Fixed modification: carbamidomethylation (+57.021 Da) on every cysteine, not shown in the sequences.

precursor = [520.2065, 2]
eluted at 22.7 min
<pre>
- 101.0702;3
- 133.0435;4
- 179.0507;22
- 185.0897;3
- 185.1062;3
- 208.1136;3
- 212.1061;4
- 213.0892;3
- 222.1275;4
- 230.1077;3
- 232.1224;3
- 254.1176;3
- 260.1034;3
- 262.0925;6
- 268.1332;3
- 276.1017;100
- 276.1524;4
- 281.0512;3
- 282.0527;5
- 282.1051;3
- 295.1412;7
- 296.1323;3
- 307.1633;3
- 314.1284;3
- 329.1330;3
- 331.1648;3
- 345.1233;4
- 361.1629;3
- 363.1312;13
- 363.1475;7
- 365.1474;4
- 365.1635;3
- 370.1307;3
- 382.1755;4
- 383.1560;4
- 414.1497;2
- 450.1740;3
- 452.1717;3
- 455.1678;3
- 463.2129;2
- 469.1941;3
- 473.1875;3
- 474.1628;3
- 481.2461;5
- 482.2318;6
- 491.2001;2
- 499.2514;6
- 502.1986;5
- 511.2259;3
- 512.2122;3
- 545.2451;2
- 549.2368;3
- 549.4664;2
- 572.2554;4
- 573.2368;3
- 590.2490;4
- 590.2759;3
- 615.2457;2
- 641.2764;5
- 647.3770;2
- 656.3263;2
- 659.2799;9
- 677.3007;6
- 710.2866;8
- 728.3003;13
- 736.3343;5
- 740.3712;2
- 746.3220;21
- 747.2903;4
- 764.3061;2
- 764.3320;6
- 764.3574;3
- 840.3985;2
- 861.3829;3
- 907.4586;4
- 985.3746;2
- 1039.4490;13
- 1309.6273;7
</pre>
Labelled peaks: none made
Candidate peptides: no reliable match
Neutral mass: 1038.398 Da

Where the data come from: Enzyme: trypsin. What were the spectra measured on? TripleTOF 5600.